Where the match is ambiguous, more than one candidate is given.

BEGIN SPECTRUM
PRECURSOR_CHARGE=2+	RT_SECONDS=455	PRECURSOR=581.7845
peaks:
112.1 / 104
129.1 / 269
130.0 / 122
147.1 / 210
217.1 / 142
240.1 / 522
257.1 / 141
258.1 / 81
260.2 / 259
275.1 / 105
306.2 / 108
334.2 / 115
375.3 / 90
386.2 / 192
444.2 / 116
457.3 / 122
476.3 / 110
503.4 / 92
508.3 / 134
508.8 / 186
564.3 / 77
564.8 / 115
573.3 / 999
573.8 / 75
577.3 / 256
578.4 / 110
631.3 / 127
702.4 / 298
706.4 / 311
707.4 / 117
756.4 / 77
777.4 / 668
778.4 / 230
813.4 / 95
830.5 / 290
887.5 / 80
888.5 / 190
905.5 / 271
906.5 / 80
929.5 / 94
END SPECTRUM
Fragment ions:
147.1  y1 +K
260.2  y2 +I
375.3  y3 +D
476.3  y4 +T
577.3  y5 +T
706.4  y6 +E
777.4  y7 +A
905.5  y8 +Q
258.1  b2 +(+42.01)-SQ
386.2  b3 +Q
457.3  b4 +A
129.1  y1-H2O
887.5  y8-H2O
888.5  y8-NH3
240.1  b2-H2O
578.4  y5 13C
707.4  y6 13C
778.4  y7 13C
906.5  y8 13C
Proposed sequence: (+42.01)-SQQAETTDIK
Confidence in the match: 99%
Mods: acetylation on the N-terminus
Precursor mass error: +2.7 ppm
Share of listed intensity explained: 54%
Precursor neutral mass: 1161.554 Da

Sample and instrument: Origin (species): Nitrosopumilus maritimus SCM1. Protease: trypsin. Measured on Orbitrap Fusion. Expect fragment mass errors of up to 0.5 m/z.